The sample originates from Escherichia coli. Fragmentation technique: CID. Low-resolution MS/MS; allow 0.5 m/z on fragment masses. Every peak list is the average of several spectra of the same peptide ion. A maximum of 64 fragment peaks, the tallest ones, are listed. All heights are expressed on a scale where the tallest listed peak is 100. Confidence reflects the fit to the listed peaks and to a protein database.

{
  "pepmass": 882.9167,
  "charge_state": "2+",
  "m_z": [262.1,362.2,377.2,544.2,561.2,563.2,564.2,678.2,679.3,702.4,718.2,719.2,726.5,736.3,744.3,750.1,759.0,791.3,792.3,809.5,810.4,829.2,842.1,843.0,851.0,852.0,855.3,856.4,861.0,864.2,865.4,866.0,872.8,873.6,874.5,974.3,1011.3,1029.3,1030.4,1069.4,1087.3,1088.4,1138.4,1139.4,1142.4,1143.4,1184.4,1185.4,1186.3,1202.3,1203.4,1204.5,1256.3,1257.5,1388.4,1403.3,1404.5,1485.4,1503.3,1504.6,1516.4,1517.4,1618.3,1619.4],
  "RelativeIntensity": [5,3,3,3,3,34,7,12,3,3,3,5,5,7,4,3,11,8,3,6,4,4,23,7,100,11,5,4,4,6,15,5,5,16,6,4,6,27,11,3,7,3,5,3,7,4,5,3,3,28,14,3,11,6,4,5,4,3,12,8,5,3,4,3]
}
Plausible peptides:
#1 TM(ox)LFNIHTLDWDDK	99%
Intensity explained: 51%
Cleavages seen: 10 of 13
Protein match: Glycerol kinase (glpK, P0A6F3)
Location: 190-203
Species: Escherichia coli
Order taken from the database: T1-M2, H7-T8, D13-K14
Fragment matches:
y4	563.2
b10	1202.3
y8	1029.3
prec-H2O++	873.6
b10 M+1	1203.4
y5	678.2
b12	1503.3
y8 M+1	1030.4
y12++	759.0
y10	1256.3
y6	791.3
y9	1142.4
y4 M+1	564.2
b9	1087.3
b6	736.3
y10 M+1	1257.5
y8-H2O	1011.3
y2	262.1
b7-H2O	855.3
b6-NH3	719.2
b10-H2O	1184.4
b11	1388.4
b8	974.3
y9 M+1	1143.4
y3	377.2
b9 M+1	1088.4
y6 M+1	792.3
b3	362.2
b6-H2O	718.2
y11++	702.4
b9-H2O	1069.4
b12-H2O	1485.4
y5 M+1	679.3